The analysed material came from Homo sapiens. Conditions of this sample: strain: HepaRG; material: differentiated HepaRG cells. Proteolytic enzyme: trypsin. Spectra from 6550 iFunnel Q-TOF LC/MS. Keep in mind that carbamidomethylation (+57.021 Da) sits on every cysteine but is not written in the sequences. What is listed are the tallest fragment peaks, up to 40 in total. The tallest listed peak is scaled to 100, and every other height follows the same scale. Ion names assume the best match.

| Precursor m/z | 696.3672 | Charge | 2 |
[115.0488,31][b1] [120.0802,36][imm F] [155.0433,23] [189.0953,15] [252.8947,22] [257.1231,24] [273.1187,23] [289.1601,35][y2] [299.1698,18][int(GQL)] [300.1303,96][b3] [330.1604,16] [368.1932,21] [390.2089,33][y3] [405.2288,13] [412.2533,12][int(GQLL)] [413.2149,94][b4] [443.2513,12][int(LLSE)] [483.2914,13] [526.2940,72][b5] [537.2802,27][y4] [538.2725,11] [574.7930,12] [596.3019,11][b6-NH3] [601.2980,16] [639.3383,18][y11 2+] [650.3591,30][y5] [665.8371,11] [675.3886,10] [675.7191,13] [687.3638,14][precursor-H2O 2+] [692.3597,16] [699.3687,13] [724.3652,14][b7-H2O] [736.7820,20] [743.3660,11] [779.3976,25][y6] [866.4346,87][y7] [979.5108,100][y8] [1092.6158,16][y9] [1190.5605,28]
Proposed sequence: [Carbamyl]-AGQLLSELFTNR
P(correct): 0.45
Runners-up: [Carbamyl]-AGQLISELFTNR, probability 0.45
Leucine and isoleucine cannot be told apart here.
Neutral mass: 1390.720 Da